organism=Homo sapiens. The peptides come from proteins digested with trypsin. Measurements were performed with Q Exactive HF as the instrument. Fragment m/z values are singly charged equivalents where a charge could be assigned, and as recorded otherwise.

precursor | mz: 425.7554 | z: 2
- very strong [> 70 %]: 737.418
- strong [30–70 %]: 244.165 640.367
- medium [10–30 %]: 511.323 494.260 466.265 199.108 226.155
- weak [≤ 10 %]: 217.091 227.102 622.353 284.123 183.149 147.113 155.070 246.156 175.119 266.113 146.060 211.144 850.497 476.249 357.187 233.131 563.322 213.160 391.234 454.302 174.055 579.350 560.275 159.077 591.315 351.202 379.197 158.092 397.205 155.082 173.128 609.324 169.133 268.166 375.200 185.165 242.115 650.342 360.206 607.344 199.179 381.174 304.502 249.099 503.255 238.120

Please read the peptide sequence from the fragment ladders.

The precursor ion at m/z 425.7554 carries charge 2+, so its neutral mass is 849.496 Da.

y ions: C-terminus first, starting mass water plus a proton (19.018):
y1 147.113: +128.095 = K
y2 244.165: +97.052 = P
y4 454.302: +210.137 = a gap (could be L/I + P, in either order)
y5 511.323: +57.021 = G
y6 640.367: +129.044 = E
y7 737.418: +97.051 = P
From the last y ion to the whole peptide (MH+): 113.09 = L/I

b series from the N-terminal end, starting value H+ (1.007):
b2 211.144: +210.137 = a gap (could be L/I + P, in either order)
b(n) 397.205: +186.061 = a gap (could be W, or A + D, or E + G, in either order)
b(n) 494.260: +97.055 = P
b(n) 607.344: +113.084 = L/I
Last b ion to MH+ minus water: 225.15 = a gap (could be K + P, in either order)

Match = LPEGPLPK, mass (calc.) = 849.496 Da. The ladders do not distinguish L from I.

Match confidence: 99%
Marked peaks:
ion	m/z
y(1) +K	147.113
y(2) +P	244.165
y(4) +PL	454.302
y(5) +G	511.323
y(6) +E	640.367
y(7) +P	737.418
b(2) +LP	211.144
b(4) +EG	397.205
b(5) +P	494.260
b(6) +L	607.344
y(2)-H2O	226.155
y(6)-H2O	622.353
y(7)-H2O²⁺	360.206
b(4)-H2O	379.197
b(5)-H2O	476.249
a(2)	183.149
a(5)	466.265
a(6)	579.350
parent	850.497
int. GP	155.082
int. PE-CO	199.108
int. PE	227.102
int. PEG-H2O	266.113
int. GPL	268.166
int. PEG	284.123
int. PEGP	381.174
int. PEGPLP	591.315